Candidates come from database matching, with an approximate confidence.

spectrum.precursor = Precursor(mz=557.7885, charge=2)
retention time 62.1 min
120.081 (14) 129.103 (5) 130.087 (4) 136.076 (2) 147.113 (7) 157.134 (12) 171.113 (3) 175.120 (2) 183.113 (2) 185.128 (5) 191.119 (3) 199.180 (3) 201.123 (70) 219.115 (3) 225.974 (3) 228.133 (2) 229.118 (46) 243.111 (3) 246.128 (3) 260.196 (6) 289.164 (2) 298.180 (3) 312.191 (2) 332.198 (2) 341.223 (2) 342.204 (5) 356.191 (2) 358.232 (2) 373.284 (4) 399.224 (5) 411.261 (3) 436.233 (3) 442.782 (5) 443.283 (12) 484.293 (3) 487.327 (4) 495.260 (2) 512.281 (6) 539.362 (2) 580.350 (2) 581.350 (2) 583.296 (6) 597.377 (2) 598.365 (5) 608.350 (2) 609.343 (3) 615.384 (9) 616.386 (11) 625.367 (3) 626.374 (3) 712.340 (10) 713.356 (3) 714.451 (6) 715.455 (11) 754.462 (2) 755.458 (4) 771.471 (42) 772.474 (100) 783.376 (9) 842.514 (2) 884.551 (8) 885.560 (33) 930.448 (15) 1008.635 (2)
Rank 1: AIFAEFFGGR, probability 90%
Theoretical neutral mass: 1113.5607 Da | Intensity explained: 14% | Cleavages seen: 7 of 9 | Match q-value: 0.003 | Specificity: one end was not made by the enzyme | Order not shown by the fragments: A1-I2
Ion assignments: immonium F at 120.081, a(2) at 157.134, y(1) at 175.120, b(2) at 185.128, y(3) at 289.164, b(3) at 332.198, y(4) at 436.233, y(5) at 583.296, y(6) at 712.340, y(7) at 783.376, y(8) at 930.448

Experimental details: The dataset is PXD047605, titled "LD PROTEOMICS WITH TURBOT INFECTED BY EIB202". Sample organism: Scophthalmus maximus. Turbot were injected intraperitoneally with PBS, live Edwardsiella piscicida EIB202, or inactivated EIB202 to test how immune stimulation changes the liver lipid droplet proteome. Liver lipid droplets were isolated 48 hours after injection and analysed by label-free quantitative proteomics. Digest: trypsin. How were the spectra acquired? On Q Exactive HF, using HCD.